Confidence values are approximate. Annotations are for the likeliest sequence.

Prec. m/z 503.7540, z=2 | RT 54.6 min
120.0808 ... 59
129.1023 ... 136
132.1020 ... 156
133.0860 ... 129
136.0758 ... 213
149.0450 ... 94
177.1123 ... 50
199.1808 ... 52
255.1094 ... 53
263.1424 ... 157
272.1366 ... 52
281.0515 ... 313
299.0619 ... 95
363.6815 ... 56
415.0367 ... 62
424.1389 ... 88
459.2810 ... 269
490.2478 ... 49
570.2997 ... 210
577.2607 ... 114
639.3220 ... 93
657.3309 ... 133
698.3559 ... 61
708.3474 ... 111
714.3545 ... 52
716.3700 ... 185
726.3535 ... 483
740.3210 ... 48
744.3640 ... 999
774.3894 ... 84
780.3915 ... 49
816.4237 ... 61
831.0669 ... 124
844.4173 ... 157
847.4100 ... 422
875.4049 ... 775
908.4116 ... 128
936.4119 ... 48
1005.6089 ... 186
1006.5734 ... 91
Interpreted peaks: y1 +L = 132.1020, y2 +M = 263.1424, b2 +DR = 272.1366, b5 +LGQ = 570.2997, b6 +S = 657.3309, b7 +S = 744.3640, b8 +M = 875.4049, b2-NH3 = 255.1094, b6-H2O = 639.3220, b7-H2O = 726.3535, b7-H2O(2+) = 363.6815, a7 = 716.3700, a8 = 847.4100
Sequence: DRLGQSSML
Match confidence: firm, 99%
Modified residues: none | Formula: C40H71N13O15S | Calculated monoisotopic mass: 1005.4913 Da | Observed mass: 1005.493 Da

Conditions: This sample is of Homo sapiens origin. The sample: material: primary tumor tissue (colon); clinical group: colorectal adenocarcinoma; extract: HLA class I peptides (W6/32 immunoprecipitation). Enzyme: none (no digestion step). Acquisition was done on Orbitrap Ascend.